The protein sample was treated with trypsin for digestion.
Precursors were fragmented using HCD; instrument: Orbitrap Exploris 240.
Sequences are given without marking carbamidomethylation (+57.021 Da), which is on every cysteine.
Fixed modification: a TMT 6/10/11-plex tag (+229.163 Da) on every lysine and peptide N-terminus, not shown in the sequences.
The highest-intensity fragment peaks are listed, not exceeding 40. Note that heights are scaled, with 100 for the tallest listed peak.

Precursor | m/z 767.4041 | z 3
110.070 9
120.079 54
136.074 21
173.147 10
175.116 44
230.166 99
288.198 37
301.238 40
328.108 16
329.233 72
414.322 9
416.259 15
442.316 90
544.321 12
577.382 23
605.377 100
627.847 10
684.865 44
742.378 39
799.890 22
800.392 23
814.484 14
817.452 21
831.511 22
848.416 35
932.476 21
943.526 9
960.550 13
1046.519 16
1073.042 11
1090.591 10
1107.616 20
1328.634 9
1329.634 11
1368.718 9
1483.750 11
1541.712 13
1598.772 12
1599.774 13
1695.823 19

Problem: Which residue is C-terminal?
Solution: Arginine, symbol R.

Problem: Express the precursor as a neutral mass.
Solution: Taking the proton mass 1.00728 off the m/z and then multiplying by 3 gives 2299.190 Da.

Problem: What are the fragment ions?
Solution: y1 = 175.116 | y2 = 288.198 | y5 = 831.511 | y5 2+ = 416.259 | y6 = 960.550 | y7 = 1107.616 | y8 2+ = 627.847 | y9 = 1368.718 | y9 2+ = 684.865 | y10 = 1483.750 | y10 2+ = 742.378 | y11 = 1598.772 | y11 2+ = 799.890 | y12 = 1695.823 | y12 2+ = 848.416 | b1 = 329.233 | b2 = 442.316 | b3 = 605.377 | b5 = 817.452 | b6 = 932.476 | b7 = 1046.519 | y5-NH3 = 814.484 | y6-NH3 = 943.526 | y7-NH3 = 1090.591 | a1 = 301.238 | a2 = 414.322 | a3 = 577.382 | internal-PN[+0.9840]D = 328.108 | internal-EGK = 544.321 | imm(F) = 120.079 | imm(Y) = 136.074 | whole tag = 230.166 | y11 2+ isotope = 800.392 | y11 isotope = 1599.774

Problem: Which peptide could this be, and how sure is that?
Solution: VLYPN[+0.9840]DNFFEGKELR [high]